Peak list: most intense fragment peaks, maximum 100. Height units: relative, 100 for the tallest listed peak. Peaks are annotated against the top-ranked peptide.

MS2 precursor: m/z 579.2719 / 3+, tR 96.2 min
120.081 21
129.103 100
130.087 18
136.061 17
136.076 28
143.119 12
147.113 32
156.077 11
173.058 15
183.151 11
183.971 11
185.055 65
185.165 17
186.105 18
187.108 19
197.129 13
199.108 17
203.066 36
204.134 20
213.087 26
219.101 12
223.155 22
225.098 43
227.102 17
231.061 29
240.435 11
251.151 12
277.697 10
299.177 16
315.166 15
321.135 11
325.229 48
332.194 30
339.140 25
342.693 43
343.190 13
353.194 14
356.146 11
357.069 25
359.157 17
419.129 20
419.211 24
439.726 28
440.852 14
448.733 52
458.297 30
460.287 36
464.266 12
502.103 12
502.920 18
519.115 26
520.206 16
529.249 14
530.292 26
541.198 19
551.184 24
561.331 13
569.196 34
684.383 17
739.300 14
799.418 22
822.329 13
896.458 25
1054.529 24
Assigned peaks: y1 +K = 147.113; y2 +G = 204.134; y3 +Q = 332.194; y4 +K = 460.287; y5^2+ +H = 299.177; y6 +S = 684.383; y6^2+ = 342.693; y8 +PN[Deamidated] = 896.458; y8^2+ = 448.733; y10 +GT = 1054.529; b2 +DD = 231.061; b6 = 569.196; b8 +IG = 739.300; y1-H2O = 129.103; y1-NH3 = 130.087; y2-NH3 = 187.108; y3-NH3 = 315.166; y8-H2O^2+ = 439.726; b6-H2O = 551.184; a2 = 203.066; a6 = 541.198; int(GGSH) = 339.140; int(SHK) = 353.194
Proposed peptide: DDGGSHIGTPN[Deamidated]SHKQGK (very strong, 99%)
Modified residues: deamidation on N11 | Chemical formula: C70H110N24O28 | Calculated mass: 1734.7921 Da | Precursor mass error: +1.0 ppm | Cleavages seen: 11 of 16 | Protein: GPI anchored protein, putative (AFUA_4G09600, Q4WPK6) | Protein positions: 468-484

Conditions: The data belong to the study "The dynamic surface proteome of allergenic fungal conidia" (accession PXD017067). Sample conditions: strain: CEA10; material: resting conidia. Digest: trypsin. Run on Q Exactive.